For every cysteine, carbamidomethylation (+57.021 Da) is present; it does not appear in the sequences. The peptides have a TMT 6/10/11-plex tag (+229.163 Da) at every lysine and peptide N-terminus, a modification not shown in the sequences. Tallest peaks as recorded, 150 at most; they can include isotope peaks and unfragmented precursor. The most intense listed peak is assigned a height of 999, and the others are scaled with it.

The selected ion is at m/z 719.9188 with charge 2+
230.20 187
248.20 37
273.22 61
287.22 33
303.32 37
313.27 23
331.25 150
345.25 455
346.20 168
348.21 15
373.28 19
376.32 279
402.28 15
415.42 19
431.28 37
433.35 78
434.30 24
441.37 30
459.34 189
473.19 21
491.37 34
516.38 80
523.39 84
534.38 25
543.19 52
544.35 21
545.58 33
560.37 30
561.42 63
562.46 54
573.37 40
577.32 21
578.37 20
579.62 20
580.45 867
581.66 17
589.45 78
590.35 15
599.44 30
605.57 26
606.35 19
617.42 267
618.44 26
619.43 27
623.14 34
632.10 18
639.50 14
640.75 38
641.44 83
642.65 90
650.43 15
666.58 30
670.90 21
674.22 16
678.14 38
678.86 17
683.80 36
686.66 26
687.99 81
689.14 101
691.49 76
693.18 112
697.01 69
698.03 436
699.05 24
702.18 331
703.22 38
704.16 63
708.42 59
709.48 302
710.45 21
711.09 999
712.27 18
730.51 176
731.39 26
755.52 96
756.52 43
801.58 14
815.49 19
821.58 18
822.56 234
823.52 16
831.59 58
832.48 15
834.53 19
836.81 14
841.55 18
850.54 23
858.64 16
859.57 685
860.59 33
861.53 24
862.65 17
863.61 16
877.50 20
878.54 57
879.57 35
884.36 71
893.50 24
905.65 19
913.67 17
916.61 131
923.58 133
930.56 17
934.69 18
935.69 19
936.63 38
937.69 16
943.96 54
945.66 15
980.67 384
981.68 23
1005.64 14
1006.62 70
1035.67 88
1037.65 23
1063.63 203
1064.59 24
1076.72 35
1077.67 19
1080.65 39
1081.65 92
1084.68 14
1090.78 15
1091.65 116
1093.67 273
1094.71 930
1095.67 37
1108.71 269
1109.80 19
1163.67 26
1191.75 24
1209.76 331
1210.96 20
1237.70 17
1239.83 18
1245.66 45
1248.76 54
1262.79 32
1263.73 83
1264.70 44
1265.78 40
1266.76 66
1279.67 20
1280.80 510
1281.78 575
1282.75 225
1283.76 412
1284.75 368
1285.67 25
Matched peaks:
| m/z | ion |
|---|---|
| 376.32 | y(1) |
| 523.39 | y(2) |
| 580.45 | y(3) |
| 709.48 | y(4) |
| 822.56 | y(5) |
| 923.58 | y(6) |
| 980.67 | y(7) |
| 1108.71 | y(8) |
| 331.25 | b(1) |
| 459.34 | b(2) |
| 516.38 | b(3) |
| 617.42 | b(4) |
| 730.51 | b(5) |
| 859.57 | b(6) |
| 916.61 | b(7) |
| 1063.63 | b(8) |
| 691.49 | y(4)-H2O |
| 1091.65 | y(8)-NH3 |
| 441.37 | b(2)-H2O |
| 599.44 | b(4)-H2O |
| 303.32 | a(1) |
| 431.28 | a(2) |
| 589.45 | a(4) |
| 831.59 | a(6) |
| 1035.67 | a(8) |
| 711.09 | p-H2O²⁺ |
| 618.44 | b(4) isotope |
| 710.45 | y(4) isotope |
| 731.39 | b(5) isotope |
| 823.52 | y(5) isotope |
| 860.59 | b(6) isotope |
| 981.68 | y(7) isotope |
| 1064.59 | b(8) isotope |
| 1109.80 | y(8) isotope |
Possible peptides: {"TQGTLEGFK": "99%"}
Mods: only the fixed ones | Chemical formula: C59[13C]8H109N13[15N]2O19 | Mass error: -0.2 ppm | Share of listed intensity explained: 41% | Bond coverage: 8 of 8 | Protein's organism: Homo sapiens | Observed mass: 1437.823 Da | Order taken from the database: none

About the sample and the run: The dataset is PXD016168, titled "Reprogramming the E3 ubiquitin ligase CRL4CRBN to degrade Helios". Biological source: Homo sapiens. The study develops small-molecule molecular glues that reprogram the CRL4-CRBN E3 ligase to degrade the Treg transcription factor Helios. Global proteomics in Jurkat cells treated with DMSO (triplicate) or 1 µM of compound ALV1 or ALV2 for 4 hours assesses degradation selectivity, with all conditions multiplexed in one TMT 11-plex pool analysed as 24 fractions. Sample conditions: run type: fraction series; strain: Jurkat; material: cells; health: T-cell acute lymphoblastic leukemia cell line; time: 4 hours; tmt channels: vehicle (DMSO) x3, ALV1 1 µM, ALV2 1 µM; fraction: 13. Digestion enzyme: trypsin. Instrument used: Orbitrap Fusion Lumos. Fragmentation used: CID. Fragment masses are of low resolution, good to about 0.5 m/z.